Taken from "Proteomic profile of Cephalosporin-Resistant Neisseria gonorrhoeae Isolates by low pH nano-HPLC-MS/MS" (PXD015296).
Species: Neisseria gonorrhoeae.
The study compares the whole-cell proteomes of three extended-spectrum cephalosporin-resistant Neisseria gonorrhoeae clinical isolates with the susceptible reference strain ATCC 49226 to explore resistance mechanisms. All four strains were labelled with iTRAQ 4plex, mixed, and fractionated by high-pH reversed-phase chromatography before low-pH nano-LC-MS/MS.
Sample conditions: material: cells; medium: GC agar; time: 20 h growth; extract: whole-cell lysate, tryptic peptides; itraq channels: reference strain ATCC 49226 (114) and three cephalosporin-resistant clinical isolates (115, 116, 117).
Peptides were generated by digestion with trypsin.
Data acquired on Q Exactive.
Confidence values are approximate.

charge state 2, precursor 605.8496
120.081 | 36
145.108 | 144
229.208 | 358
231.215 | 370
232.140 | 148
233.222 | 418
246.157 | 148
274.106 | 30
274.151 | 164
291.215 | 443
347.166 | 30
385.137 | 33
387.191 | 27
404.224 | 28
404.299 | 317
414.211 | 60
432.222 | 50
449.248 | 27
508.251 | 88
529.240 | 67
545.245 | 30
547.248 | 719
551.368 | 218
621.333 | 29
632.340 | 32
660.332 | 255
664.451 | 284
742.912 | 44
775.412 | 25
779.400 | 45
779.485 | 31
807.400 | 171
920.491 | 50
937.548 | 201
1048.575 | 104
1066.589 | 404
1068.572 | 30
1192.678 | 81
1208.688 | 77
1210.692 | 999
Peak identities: 291.215 -> y1 +K(itraq4) | 404.299 -> y2 +L | 551.368 -> y3 +F | 664.451 -> y4 +L | 779.485 -> y5 +D | 937.548 -> y7 +GT | 274.151 -> b1 +(itraq4)-E | 432.222 -> b3 +GT | 547.248 -> b4 +D | 660.332 -> b5 +L | 807.400 -> b6 +F | 920.491 -> b7 +L | 414.211 -> b3-H2O | 529.240 -> b4-H2O | 246.157 -> a1 | 404.224 -> a3 | 632.340 -> a5 | 779.400 -> a6 | 1210.692 -> precursor | 274.106 -> internal GTD | 387.191 -> internal GTDL | 120.081 -> imm F | 145.108 -> tag ion
Possible peptides: {"(itraq4)-EGTDLFLK(itraq4)": 0.99}
PTMs: an iTRAQ 4-plex tag on the N-terminus and an iTRAQ 4-plex tag on K8
Molecular formula: C50[13C]6H91N11[15N]2O16
Theoretical neutral mass: 1209.6849 Da
Mass error: -0.2 ppm
Share of listed intensity explained: 66%
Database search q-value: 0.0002
Species: Neisseria gonorrhoeae
Precursor neutral mass: 1209.685 Da
Order not shown by the fragments: G2-T3